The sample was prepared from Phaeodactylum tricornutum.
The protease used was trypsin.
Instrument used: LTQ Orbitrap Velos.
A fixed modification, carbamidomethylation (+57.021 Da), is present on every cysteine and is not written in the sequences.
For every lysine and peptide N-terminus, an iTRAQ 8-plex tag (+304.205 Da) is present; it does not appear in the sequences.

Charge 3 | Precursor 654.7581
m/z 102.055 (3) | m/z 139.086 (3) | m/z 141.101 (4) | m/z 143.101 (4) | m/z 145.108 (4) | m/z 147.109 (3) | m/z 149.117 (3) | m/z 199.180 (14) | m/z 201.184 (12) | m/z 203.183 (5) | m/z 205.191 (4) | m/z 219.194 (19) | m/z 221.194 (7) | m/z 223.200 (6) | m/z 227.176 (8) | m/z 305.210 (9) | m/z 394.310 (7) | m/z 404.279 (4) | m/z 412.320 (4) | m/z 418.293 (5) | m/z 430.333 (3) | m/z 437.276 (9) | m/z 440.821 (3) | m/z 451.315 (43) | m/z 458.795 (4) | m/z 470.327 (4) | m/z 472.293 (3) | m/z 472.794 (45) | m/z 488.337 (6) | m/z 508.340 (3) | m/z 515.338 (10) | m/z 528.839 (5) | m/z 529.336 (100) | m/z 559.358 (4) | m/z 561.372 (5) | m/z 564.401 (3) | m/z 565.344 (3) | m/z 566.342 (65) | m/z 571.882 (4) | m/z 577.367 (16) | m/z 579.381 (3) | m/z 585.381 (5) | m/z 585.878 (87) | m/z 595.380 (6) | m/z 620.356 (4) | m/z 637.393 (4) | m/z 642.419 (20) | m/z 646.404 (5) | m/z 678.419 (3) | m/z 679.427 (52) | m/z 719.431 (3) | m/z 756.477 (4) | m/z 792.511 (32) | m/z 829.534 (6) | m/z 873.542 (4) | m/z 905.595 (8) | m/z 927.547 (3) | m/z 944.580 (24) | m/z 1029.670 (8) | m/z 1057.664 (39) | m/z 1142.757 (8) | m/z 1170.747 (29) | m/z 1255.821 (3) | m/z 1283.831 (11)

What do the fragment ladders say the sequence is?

Precursor neutral mass is 1961.252 Da (m/z 654.7581, charge state 3+).

y series read C-terminus first; origin at water plus a proton (19.018):
y1 451.315: +432.297 = K(+304.21)
y2 566.342: +115.027 = D
y3 679.427: +113.085 = L/I
y4 792.511: +113.084 = L/I
y5 905.595: +113.084 = L/I
Between the last y ion and the whole peptide (MH+): 1056.66 = a gap that this step does not resolve

b series, N-terminal end first, starting from the mass of a proton (1.007):
b1 418.293: +417.286 = L/I with the terminal +304.21
b? 873.542: +455.249 = a gap that this step does not resolve
b? 944.580: +71.038 = A
b? 1057.664: +113.084 = L/I
b? 1170.747: +113.083 = L/I
b? 1283.831: +113.084 = L/I
Difference between MH+ less water and the last b ion: 660.42 = a gap that this step does not resolve

Reading, N- to C-terminus: L(455.249 Da)ALLLLDK (unresolved stretches are given as masses). Leu and Ile weigh the same, so both are written L.

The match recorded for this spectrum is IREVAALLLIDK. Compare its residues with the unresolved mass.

455.249 Da is REVA, whose residues add up to 455.249.
Peptide mass: 1961.250 Da (calculated).

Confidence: 99%
Interpreted peaks:
| m/z | ion |
|---|---|
| 102.055 | imm(E) |
| 199.180 | internal-LL-CO |
| 227.176 | internal-LL |
| 305.210 | cleaved tag |
| 418.293 | b(1) |
| 437.276 | b(5)++ |
| 451.315 | y(1) |
| 472.794 | b(6)++ |
| 529.336 | b(7)++ |
| 566.342 | y(2) |
| 577.367 | b(8)-NH3++ |
| 585.878 | b(8)++ |
| 642.419 | b(9)++ |
| 679.427 | y(3) |
| 756.477 | b(11)++ |
| 792.511 | y(4) |
| 873.542 | b(5) |
| 905.595 | y(5) |
| 927.547 | b(6)-NH3 |
| 944.580 | b(6) |
| 1029.670 | a(7) |
| 1057.664 | b(7) |
| 1142.757 | a(8) |
| 1170.747 | b(8) |
| 1283.831 | b(9) |